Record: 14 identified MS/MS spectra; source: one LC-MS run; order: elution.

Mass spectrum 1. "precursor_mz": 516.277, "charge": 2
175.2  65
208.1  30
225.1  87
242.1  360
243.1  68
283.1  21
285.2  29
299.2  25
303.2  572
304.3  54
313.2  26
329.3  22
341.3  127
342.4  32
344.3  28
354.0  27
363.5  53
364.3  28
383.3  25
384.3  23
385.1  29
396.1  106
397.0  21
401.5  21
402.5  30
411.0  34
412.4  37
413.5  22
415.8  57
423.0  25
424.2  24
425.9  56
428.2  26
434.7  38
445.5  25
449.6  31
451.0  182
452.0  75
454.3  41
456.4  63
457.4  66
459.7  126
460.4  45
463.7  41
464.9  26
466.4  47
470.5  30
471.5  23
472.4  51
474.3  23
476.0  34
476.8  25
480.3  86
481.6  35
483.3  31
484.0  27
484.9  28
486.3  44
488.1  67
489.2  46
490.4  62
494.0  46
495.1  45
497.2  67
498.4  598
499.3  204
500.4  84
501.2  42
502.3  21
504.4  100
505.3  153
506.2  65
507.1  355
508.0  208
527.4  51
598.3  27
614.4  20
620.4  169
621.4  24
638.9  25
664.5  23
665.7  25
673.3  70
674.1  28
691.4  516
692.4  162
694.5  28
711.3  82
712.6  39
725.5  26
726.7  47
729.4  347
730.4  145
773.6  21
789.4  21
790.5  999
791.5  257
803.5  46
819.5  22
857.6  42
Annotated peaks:
175.2,y1
303.2,y2
505.3,y4
620.4,y5
691.4,y6
790.5,y7
396.1,y7++
459.7,y8++
242.1,b2
341.3,b3
412.4,b4
527.4,b5
614.4,b6
729.4,b7
225.1,b2-NH3
313.2,a3
507.1,p-H2O++
506.2,y4 isotope
621.4,y5 isotope
692.4,y6 isotope
730.4,b7 isotope
791.5,y7 isotope
Peptide call: IQVADSDKR
Chance of being right: 99%
Lower-ranked matches: n/a
Calculated mass: 1030.5407 Da
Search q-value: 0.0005

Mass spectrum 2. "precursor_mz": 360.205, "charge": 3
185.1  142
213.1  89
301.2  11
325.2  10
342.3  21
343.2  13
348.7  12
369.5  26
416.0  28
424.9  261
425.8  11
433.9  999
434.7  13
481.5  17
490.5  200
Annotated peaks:
369.5,y6++
433.9,y7++
490.5,y8++
213.1,b2
342.3,b3
424.9,y7-H2O++
185.1,a2
Peptide call: VIELNHTPR
Chance of being right: 90%
Lower-ranked matches: n/a
Calculated mass: 1077.5931 Da
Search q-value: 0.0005

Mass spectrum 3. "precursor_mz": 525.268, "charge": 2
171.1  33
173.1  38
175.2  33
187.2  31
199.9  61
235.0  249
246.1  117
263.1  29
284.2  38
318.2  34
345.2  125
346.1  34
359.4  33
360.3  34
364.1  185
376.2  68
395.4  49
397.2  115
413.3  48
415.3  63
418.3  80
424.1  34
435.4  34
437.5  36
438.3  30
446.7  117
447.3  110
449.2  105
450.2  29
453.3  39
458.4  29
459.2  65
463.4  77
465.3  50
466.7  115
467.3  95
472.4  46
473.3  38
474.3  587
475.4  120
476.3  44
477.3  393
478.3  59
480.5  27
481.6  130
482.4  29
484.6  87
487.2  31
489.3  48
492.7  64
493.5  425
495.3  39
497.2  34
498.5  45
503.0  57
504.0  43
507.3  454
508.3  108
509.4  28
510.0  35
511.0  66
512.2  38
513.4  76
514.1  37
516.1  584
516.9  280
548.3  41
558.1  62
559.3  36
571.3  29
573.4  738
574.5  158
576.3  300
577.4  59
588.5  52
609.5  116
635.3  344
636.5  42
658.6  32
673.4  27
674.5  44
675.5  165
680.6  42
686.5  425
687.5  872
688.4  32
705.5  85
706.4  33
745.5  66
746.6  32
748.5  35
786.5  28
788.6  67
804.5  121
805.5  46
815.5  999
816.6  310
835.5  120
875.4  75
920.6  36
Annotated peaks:
175.2,y1
246.1,y2
345.2,y3
474.3,y4
573.4,y5
686.5,y6
815.5,y7
235.0,b2
364.1,b3
477.3,b4
576.3,b5
705.5,b6
804.5,b7
875.4,b8
459.2,b4-H2O
786.5,b7-H2O
516.1,p-H2O++
475.4,y4 isotope
478.3,b4 isotope
574.5,y5 isotope
577.4,b5 isotope
706.4,b6 isotope
805.5,b7 isotope
816.6,y7 isotope
Peptide call: SM(ox)ELVEVAR
Chance of being right: 99%
Lower-ranked matches: n/a
Calculated mass: 1048.5223 Da
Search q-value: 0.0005

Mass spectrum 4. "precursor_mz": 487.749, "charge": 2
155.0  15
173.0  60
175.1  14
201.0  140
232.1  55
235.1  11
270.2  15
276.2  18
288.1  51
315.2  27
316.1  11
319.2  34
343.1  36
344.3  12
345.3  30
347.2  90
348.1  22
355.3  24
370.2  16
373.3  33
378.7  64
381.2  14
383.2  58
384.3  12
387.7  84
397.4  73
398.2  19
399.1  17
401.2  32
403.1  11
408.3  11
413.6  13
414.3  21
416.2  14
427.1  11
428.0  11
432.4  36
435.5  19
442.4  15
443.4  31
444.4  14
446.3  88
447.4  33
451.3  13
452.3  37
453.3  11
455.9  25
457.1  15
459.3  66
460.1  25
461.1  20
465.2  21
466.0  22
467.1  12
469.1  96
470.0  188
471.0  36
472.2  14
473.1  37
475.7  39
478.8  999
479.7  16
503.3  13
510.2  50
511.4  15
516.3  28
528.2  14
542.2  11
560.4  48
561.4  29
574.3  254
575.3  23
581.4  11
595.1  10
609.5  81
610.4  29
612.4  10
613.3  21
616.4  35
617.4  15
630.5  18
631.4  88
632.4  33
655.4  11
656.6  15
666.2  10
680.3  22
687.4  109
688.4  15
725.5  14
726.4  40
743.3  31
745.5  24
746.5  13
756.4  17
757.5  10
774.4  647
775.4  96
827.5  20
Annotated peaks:
232.1,y2
345.3,y3
459.3,y4
574.3,y5
687.4,y6
774.4,y7
387.7,y7++
201.0,b2
288.1,b3
401.2,b4
516.3,b5
743.3,b7
383.2,b4-H2O
613.3,b6-NH3
726.4,b7-NH3
173.0,a2
478.8,p-H2O++
384.3,b4-H2O isotope
460.1,y4 isotope
575.3,y5 isotope
688.4,y6 isotope
775.4,y7 isotope
Peptide call: AESLDNLGR
Chance of being right: 99%
Lower-ranked matches: n/a
Calculated mass: 973.4829 Da
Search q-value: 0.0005

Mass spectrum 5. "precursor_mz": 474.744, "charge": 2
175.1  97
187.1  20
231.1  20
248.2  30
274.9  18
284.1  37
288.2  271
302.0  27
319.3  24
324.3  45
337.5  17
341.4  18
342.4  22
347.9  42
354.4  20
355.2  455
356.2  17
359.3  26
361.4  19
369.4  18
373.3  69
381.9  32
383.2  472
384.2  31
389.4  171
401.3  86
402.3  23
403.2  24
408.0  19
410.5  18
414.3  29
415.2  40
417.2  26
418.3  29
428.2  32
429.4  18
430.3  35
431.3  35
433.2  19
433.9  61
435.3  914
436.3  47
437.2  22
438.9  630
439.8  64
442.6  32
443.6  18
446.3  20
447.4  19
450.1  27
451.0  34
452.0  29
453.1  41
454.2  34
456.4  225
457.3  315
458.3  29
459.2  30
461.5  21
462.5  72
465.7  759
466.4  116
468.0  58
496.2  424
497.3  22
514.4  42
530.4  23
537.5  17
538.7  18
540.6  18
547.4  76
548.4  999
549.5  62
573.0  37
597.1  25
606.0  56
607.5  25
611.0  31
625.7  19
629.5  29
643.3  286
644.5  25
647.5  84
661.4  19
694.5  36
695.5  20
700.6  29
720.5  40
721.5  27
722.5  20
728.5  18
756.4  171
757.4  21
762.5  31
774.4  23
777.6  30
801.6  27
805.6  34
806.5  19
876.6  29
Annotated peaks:
175.1,y1
288.2,y2
435.3,y3
548.4,y4
647.5,y5
762.5,y6
187.1,b2
401.3,b4
514.4,b5
661.4,b6
774.4,b7
418.3,y3-NH3
801.6,y7-H2O
284.1,b3-H2O
383.2,b4-H2O
496.2,b5-H2O
643.3,b6-H2O
756.4,b7-H2O
465.7,p-H2O++
384.2,b4-H2O isotope
402.3,b4 isotope
436.3,y3 isotope
497.3,b5-H2O isotope
549.5,y4 isotope
644.5,b6-H2O isotope
757.4,b7-H2O isotope
Peptide call: EGDVLM(ox)IR
Chance of being right: 99%
Lower-ranked matches: n/a
Calculated mass: 947.4746 Da
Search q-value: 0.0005

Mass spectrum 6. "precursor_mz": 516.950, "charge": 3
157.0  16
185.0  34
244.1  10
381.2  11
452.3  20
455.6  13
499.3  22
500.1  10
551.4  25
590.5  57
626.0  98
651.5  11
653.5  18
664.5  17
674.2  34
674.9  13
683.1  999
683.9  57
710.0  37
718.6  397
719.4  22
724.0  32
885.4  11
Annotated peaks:
381.2,y3
452.3,y4
551.4,y5
664.5,y6
590.5,y11++
626.0,y12++
683.1,y13++
718.6,y14++
185.0,b2
499.3,b5
885.4,b9
Peptide call: IANAEVESALVAHPK
Chance of being right: 99%
Lower-ranked matches: n/a
Calculated mass: 1547.8308 Da
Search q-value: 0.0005

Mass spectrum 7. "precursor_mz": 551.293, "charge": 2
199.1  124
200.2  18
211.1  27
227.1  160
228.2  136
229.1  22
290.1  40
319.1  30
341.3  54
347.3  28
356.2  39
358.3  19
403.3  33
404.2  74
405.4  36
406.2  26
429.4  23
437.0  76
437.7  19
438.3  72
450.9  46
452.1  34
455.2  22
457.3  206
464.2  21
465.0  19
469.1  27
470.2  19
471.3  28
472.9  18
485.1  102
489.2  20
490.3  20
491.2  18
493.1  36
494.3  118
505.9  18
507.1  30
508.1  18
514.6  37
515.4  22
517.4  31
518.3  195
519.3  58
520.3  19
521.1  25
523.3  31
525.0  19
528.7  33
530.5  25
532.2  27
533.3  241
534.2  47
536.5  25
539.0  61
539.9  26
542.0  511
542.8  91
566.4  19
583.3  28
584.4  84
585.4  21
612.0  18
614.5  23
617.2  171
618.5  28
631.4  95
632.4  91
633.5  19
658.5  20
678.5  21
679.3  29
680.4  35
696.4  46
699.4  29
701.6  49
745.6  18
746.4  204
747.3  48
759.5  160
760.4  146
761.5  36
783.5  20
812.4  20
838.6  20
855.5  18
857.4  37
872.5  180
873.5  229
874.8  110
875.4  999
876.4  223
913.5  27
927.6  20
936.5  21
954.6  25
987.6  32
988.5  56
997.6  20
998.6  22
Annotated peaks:
290.1,y2
403.3,y3
518.3,y4
617.2,y5
746.4,y6
875.4,y7
988.5,y8
227.1,b2
356.2,b3
485.1,b4
584.4,b5
699.4,b6
812.4,b7
927.6,b8
857.4,y7-H2O
566.4,b5-H2O
199.1,a2
457.3,a4
542.0,p-H2O++
519.3,y4 isotope
585.4,b5 isotope
747.3,y6 isotope
876.4,y7 isotope
Peptide call: IIEEVDIDR
Chance of being right: 99%
Lower-ranked matches: n/a
Calculated mass: 1100.5714 Da
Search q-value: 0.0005

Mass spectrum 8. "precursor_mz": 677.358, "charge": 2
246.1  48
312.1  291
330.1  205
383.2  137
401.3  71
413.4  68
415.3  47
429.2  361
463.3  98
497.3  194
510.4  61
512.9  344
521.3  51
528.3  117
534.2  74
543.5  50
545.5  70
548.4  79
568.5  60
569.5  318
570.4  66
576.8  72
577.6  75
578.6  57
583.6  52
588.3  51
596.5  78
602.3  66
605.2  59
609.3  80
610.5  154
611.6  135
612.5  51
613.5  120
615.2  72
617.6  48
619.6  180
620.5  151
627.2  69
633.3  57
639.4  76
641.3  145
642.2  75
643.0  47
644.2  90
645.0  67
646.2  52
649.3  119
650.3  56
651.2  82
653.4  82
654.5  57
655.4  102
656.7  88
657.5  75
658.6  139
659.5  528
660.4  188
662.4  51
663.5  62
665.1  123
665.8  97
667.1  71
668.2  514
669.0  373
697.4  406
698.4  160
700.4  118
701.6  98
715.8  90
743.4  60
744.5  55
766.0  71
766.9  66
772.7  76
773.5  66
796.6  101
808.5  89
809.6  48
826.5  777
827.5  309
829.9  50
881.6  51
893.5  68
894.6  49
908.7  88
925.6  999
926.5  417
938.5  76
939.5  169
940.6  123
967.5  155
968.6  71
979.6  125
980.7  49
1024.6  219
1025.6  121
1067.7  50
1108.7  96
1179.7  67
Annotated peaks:
246.1,y2
383.2,y3
497.3,y4
610.5,y5
697.4,y6
826.5,y7
925.6,y8
463.3,y8++
1024.6,y9
512.9,y9++
569.5,y10++
330.1,b3
429.2,b4
528.3,b5
1108.7,b10
1179.7,b11
312.1,b3-H2O
510.4,b5-H2O
639.4,b6-H2O
401.3,a4
668.2,p-H2O++
698.4,y6 isotope
827.5,y7 isotope
926.5,y8 isotope
1025.6,y9 isotope
Peptide call: DTLVVESLNHAR
Chance of being right: 99%
Lower-ranked matches: n/a
Calculated mass: 1352.7048 Da
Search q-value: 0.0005

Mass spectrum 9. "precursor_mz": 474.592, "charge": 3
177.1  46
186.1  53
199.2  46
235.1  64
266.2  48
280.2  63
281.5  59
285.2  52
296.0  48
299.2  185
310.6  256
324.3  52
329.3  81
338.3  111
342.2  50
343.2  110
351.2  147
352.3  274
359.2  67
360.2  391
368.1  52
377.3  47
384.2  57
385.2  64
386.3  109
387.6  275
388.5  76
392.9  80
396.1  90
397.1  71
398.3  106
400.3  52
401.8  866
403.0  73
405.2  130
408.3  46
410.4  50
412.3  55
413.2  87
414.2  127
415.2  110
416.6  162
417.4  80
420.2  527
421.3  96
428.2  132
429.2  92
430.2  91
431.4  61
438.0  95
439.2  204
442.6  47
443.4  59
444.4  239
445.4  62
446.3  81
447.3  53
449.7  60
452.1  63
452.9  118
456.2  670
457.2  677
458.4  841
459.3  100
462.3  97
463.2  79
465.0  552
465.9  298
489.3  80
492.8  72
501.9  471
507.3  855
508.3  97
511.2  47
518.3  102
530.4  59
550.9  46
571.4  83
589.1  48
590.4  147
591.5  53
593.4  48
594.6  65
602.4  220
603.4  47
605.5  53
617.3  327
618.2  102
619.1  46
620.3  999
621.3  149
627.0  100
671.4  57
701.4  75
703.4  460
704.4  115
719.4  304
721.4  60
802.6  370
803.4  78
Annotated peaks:
420.2,y4
507.3,y5
620.3,y6
719.4,y7
360.2,y7++
186.1,b2
703.4,b7
352.3,b7++
802.6,b8
401.8,b8++
458.4,b9++
501.9,b10++
343.2,b7-H2O++
392.9,b8-H2O++
590.4,b6 or y11++
421.3,y4 isotope
508.3,y5 isotope
621.3,y6 isotope
704.4,b7 isotope
803.4,b8 isotope
Peptide call: GKGEAFLVLSGSEK
Chance of being right: 99%
Lower-ranked matches: n/a
Calculated mass: 1420.7562 Da
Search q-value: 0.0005

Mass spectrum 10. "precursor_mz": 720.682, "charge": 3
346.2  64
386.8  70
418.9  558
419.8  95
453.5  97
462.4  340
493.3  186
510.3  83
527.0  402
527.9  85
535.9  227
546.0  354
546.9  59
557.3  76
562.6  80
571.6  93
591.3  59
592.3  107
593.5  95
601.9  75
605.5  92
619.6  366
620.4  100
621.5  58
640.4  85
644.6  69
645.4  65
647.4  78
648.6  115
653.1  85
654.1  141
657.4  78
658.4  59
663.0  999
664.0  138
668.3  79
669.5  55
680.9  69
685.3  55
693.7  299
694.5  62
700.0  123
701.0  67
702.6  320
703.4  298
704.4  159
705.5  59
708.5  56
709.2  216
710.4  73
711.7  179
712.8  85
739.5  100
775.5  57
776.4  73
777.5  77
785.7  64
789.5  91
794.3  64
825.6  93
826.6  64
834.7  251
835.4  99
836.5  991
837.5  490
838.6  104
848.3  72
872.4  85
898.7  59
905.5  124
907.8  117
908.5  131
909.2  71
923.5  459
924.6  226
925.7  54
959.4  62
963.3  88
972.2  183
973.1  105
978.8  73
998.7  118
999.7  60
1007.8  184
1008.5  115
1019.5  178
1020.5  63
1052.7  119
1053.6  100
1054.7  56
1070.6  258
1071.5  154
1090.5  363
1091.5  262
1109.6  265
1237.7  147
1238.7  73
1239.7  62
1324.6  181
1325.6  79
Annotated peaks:
346.2,y3
493.3,y4
592.3,y5
739.5,y6
836.5,y7
418.9,y7++
923.5,y8
462.4,y8++
1070.6,y9
535.9,y9++
571.6,y10++
709.2,y12++
557.3,b5
872.4,b8
1019.5,b9
510.3,b9++
1090.5,b10
546.0,b10++
1237.7,b11
619.6,b11++
1324.6,b12
663.0,b12++
711.7,b13++
834.7,b15++
907.8,b16++
972.2,b17++
1007.8,b18++
905.5,y8-H2O
527.0,y9-H2O++
654.1,b12-H2O++
702.6,b13-H2O++
825.6,b15-H2O++
998.7,b18-H2O++
837.5,y7 isotope
924.6,y8 isotope
1020.5,b9 isotope
1071.5,y9 isotope
1091.5,b10 isotope
1238.7,b11 isotope
1325.6,b12 isotope
Peptide call: GEEIKGEEFAFSPM(ox)VFQAK
Chance of being right: 99%
Lower-ranked matches: n/a
Calculated mass: 2159.0245 Da
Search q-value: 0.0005

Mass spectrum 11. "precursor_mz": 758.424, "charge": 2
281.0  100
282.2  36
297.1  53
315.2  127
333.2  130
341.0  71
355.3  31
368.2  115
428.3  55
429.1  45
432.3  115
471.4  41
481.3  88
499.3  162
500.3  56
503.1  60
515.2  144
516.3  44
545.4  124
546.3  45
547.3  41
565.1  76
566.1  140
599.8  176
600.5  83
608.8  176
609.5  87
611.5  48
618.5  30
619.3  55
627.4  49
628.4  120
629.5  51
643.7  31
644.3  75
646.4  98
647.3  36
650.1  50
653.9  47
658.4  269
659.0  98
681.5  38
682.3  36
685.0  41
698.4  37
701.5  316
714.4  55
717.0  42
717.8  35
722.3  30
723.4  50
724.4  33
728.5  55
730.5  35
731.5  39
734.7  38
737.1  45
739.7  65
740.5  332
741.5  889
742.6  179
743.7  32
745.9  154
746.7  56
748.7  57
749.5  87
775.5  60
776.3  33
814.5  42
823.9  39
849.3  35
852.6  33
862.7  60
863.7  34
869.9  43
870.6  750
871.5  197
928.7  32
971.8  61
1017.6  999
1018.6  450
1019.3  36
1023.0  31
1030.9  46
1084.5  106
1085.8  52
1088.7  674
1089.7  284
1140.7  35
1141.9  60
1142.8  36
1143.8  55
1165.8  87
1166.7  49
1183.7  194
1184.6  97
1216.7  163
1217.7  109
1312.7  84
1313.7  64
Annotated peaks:
333.2,y3
432.3,y4
545.4,y5
741.5,y7
870.6,y8
1017.6,y9
1088.7,y10
1216.7,y11
608.8,y11++
658.4,y12++
428.3,b4
499.3,b5
646.4,b6
775.5,b7
1084.5,b10
1183.7,b11
1312.7,b12
315.2,y3-H2O
627.4,y6-NH3
723.4,y7-H2O
852.6,y8-H2O
481.3,b5-H2O
628.4,b6-H2O
1165.8,b11-H2O
471.4,a5
618.5,a6
749.5,p-H2O++
500.3,b5 isotope
546.3,y5 isotope
647.3,b6 isotope
742.6,y7 isotope
776.3,b7 isotope
871.5,y8 isotope
1018.6,y9 isotope
1089.7,y10 isotope
1184.6,b11 isotope
1217.7,y11 isotope
1313.7,b12 isotope
Peptide call: LSVQAFEPVLVEGK
Chance of being right: 99%
Lower-ranked matches: n/a
Calculated mass: 1514.8344 Da
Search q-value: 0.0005

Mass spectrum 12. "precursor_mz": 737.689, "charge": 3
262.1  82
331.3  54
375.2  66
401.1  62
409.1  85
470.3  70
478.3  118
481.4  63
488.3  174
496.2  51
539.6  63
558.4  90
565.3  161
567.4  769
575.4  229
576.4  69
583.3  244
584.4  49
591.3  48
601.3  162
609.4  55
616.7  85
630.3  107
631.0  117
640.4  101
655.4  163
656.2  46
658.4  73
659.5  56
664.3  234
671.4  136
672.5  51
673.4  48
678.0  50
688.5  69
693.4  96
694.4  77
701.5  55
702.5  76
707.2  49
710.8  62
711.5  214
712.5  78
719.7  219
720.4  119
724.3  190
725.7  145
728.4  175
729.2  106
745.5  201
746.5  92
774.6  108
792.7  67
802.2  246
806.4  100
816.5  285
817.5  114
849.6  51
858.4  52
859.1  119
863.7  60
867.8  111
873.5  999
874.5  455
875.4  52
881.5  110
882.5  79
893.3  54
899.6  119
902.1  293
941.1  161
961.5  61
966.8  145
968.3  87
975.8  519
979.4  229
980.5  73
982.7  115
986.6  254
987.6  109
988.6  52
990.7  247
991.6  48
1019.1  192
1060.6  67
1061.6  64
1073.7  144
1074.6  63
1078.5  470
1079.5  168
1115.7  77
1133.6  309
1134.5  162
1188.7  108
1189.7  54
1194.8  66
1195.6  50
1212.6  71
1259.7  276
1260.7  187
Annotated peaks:
331.3,y3
478.3,y4
664.3,y5
806.4,y7
1133.6,y10
567.4,y10++
802.2,y15++
902.1,y17++
975.8,y18++
262.1,b2
409.1,b3
496.2,b4
609.4,b5
724.3,b6
979.4,b9
1078.5,b10
774.6,b15++
867.8,b16++
941.1,b17++
990.7,b18++
1019.1,b19++
558.4,y10-H2O++
591.3,b5-H2O
961.5,b9-H2O
980.5,b9 isotope
1079.5,b10 isotope
1134.5,y10 isotope
Peptide call: NFFSLDPSAVPTEAAWM(ox)VGR
Chance of being right: 98%
Lower-ranked matches: n/a
Calculated mass: 2210.0466 Da
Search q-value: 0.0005

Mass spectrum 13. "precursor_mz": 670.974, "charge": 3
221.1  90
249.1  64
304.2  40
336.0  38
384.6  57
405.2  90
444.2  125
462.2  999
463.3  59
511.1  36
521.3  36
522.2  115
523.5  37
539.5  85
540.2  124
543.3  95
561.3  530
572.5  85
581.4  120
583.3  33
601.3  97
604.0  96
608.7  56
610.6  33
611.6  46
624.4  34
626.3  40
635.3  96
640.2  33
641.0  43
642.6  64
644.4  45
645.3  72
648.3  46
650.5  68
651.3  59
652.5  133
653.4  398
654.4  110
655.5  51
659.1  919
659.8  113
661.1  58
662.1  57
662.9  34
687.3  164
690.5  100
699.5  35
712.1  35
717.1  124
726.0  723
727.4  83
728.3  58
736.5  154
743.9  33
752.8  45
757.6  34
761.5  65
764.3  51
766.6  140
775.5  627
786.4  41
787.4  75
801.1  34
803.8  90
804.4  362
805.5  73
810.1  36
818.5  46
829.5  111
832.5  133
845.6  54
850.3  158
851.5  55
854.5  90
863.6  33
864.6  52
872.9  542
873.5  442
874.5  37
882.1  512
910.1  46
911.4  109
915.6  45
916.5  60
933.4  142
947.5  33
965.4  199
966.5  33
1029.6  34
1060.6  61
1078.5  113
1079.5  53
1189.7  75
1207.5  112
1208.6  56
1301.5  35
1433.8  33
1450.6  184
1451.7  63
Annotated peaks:
304.2,y2
405.2,y3
462.2,y4
561.3,y5
690.5,y6
804.4,y7
933.4,y8
581.4,y10++
736.5,y12++
810.1,y13++
882.1,y15++
249.1,b2
540.2,b5
687.3,b6
850.3,b7
965.4,b8
1078.5,b9
1207.5,b10
1450.6,b12
726.0,b12++
775.5,b13++
803.8,b14++
854.5,b15++
444.2,y4-H2O
543.3,y5-H2O
786.4,y7-H2O
727.4,y12-H2O++
829.5,y14-H2O++
872.9,y15-H2O++
522.2,b5-H2O
652.5,b11-H2O++
221.1,a2
463.3,y4 isotope
805.5,y7 isotope
851.5,b7 isotope
966.5,b8 isotope
1079.5,b9 isotope
1208.6,b10 isotope
1451.7,b12 isotope
Peptide call: TFSGFFYDLENEVGTER
Chance of being right: 99%
Lower-ranked matches: n/a
Calculated mass: 2009.9007 Da
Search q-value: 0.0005

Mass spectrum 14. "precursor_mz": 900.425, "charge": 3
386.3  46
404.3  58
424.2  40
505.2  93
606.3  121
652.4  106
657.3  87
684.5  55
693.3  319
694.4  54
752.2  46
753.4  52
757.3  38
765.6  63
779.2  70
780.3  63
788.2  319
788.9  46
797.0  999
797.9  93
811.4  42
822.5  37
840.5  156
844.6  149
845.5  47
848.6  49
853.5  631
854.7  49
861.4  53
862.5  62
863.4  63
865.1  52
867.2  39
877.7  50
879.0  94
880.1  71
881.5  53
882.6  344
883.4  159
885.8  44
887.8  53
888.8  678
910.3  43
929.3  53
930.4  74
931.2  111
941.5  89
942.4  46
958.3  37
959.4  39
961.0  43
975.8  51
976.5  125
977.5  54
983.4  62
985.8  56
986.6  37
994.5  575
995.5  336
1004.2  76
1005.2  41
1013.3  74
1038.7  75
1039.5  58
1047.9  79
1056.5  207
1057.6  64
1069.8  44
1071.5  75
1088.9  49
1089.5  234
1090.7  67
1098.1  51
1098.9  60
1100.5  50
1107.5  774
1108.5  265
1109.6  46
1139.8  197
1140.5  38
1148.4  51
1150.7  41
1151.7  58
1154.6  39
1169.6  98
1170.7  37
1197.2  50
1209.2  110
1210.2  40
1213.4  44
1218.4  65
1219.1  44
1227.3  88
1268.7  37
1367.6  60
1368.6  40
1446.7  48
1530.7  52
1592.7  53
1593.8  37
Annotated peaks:
404.3,y3
505.2,y4
606.3,y5
693.3,y6
840.5,y7
941.5,y8
1056.5,y9
1169.6,y10
1592.7,y13
797.0,y13++
853.5,y14++
1227.3,y21++
881.5,b8
994.5,b9
1107.5,b10
1367.6,b12
1530.7,b13
1098.1,b19++
386.3,y3-H2O
844.6,y14-H2O++
863.4,b8-H2O
976.5,b9-H2O
1139.8,b20-H2O++
694.4,y6 isotope
942.4,y8 isotope
977.5,b9-H2O isotope
995.5,b9 isotope
1057.6,y9 isotope
1108.5,b10 isotope
1170.7,y10 isotope
1368.6,b12 isotope
1593.8,y13 isotope
Peptide call: FVDSDDTTLLPYYLDTFSTTEQK
Chance of being right: 99%
Lower-ranked matches: n/a
Calculated mass: 2698.2538 Da
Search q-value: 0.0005

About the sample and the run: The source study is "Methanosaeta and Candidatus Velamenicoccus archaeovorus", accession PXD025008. Sample details: run type: fraction series; organism: Methanosaeta and Candidatus Velamenicoccus archaeovorus (enrichment culture); material: cells; medium: methanogenic medium with limonene as carbon source; fraction: gel slice 02. Enzyme: trypsin. Setup: LTQ Orbitrap Velos, CID. Low-resolution MS/MS; allow 0.5 m/z on fragment masses.